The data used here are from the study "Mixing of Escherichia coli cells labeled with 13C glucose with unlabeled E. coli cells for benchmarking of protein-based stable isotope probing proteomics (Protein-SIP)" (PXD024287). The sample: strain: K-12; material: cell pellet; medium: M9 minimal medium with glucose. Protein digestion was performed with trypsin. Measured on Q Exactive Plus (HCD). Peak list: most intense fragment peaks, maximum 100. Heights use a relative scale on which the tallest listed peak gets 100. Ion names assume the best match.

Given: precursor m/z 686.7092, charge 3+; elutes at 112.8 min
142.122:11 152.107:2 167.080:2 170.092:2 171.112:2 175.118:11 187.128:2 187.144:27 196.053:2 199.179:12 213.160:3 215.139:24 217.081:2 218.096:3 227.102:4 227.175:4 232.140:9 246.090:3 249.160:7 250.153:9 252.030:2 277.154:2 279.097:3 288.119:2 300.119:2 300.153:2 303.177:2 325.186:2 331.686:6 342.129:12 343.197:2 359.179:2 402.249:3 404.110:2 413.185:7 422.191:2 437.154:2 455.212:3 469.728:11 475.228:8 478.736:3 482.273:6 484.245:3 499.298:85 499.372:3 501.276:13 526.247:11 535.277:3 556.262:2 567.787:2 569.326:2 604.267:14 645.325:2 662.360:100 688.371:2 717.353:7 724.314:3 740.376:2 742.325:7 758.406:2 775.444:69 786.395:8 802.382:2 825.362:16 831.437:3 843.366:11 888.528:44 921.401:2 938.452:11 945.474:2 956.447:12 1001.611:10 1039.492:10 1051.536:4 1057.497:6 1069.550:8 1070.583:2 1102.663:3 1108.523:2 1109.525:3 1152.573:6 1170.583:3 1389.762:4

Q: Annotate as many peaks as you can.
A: 175.118 y1 | 187.144 a2 | 199.179 LL-CO internal | 215.139 b2 | 217.081 SE internal | 227.102 PE internal | 227.175 LL internal | 249.160 IY-CO internal | 250.153 y4++ | 277.154 IY internal | 288.119 ASE internal | 300.153 DLA internal | 303.177 y2 | 325.186 PVQ internal | 331.686 y5++ | 342.129 PED internal | 402.249 y3 | 455.212 PEDL internal | 482.273 y4-NH3 | 499.298 y4 | 526.247 PEDLA internal | 556.262 b5 | 645.325 y5-NH3 | 662.360 y5 | 740.376 b7 | 758.406 y6-NH3 | 775.444 y6 | 888.528 y7 | 938.452 b9-H2O | 956.447 b9 | 1001.611 y8 | 1039.492 b10-H2O | 1057.497 b10 | 1102.663 y9 | 1152.573 b11-H2O | 1170.583 b11 | 1389.762 y12

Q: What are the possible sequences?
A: ITPEDLASETLLIYPVQR [secure, 99%]

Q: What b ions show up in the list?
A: b2, b5, b7, b9, b10 and b11.

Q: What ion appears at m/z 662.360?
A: m/z 662.360 is assigned as y5, that is, the last 5 residues (YPVQR), charge 1+.

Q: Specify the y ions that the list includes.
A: y1, y2, y3, y4, y5, y6, y7, y8, y9 and y12.

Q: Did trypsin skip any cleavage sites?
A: No missed sites.